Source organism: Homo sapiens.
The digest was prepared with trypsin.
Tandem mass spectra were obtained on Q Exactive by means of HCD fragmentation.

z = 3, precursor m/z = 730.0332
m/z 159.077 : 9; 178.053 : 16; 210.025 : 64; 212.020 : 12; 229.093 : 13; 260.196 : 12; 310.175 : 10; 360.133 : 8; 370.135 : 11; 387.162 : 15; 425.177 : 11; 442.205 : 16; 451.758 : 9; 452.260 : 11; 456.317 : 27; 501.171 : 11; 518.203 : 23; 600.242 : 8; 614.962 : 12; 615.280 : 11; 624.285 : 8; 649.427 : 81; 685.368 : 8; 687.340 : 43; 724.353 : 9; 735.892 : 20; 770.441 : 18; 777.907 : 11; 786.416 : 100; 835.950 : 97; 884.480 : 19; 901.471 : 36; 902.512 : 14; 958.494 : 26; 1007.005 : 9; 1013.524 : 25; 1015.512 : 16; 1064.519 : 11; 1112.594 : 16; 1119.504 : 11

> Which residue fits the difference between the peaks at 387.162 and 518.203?
The peaks are 131.041 apart, matching methionine (M) with residue mass 131.040.

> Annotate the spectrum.
y2 +IK	260.196
y4 +PV	456.317
y7 +GQE	770.441
y8 +N	884.480
y9 +E	1013.524
y10 +V	1112.594
y12^2+ +EK	685.368
y13^2+ +T	735.892
y14^2+ +T	786.416
y15^2+ +V	835.950
y16^2+ +M	901.471
y17^2+ +N	958.494
y18^2+ +N	1015.512
b2 +AS	159.077
b4 +NN	387.162
b5 +M	518.203
y14-NH3^2+	777.907
y18-NH3^2+	1007.005
b4-NH3	370.135
b5-NH3	501.171
b6-NH3	600.242
parent-NH3^3+	724.353
int NN	229.093
int NNM	360.133

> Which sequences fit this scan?
ASNNMVTTEKVENGQEPVIK (near certain, 99%)

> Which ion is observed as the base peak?
m/z 786.416, ion y14^2+, the last 14 residues (TTEKVENGQEPVIK), charge 2+.